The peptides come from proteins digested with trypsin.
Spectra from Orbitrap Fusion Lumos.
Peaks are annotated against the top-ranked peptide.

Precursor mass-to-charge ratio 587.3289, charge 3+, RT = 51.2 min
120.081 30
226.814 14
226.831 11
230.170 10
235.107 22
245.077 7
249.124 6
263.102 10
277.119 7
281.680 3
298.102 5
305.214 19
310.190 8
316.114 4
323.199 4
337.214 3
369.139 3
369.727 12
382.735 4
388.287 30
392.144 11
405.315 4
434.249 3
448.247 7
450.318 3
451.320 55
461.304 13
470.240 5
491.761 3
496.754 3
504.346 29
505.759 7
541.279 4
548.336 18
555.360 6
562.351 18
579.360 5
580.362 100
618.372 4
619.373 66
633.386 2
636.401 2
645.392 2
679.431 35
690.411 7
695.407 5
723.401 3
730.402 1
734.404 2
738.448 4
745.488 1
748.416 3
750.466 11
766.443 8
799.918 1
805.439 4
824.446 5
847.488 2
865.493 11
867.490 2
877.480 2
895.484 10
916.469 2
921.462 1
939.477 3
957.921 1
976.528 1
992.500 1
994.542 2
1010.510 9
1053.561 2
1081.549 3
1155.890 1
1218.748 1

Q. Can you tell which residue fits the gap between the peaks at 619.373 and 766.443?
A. The residue mass of phenylalanine (F) is 147.068, which matches the gap of 147.070.

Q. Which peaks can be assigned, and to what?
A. y1 451.320, y2 580.362, y3 679.431, y4 750.466, y5 865.493, y6 994.542, b2 504.346, b3 619.373, b3^2 310.190, b4 766.443, b5 895.484, b5^2 448.247, b6 1010.510, b6^2 505.759, b7 1081.549, b7^2 541.279, y2-18 562.351, y2-18^2 281.680, y5-18 847.488, y6-18 976.528, b5-18 877.480, b6-18 992.500, b6-18^2 496.754, a4 738.448, a5 867.490, DF-28 internal 235.107, ED internal 245.077, FE-28 internal 249.124, DF internal 263.102, FE internal 277.119, EDA-18 internal 298.102, EDA internal 316.114, DFE internal 392.144, K(+304.21)D internal 548.336, K(+304.21)DF internal 695.407, K(+304.21)DFE internal 824.446, imm F 120.081, intact tag 305.214

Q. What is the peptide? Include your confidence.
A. AK(+304.21)DFEDAVEK(+304.21)
Assignment confidence: 99%
Lower-ranked matches: none

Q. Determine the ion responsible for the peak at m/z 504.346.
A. The ion observed at m/z 504.346 is b2. It represents the first 2 residues (AK), charge 1+.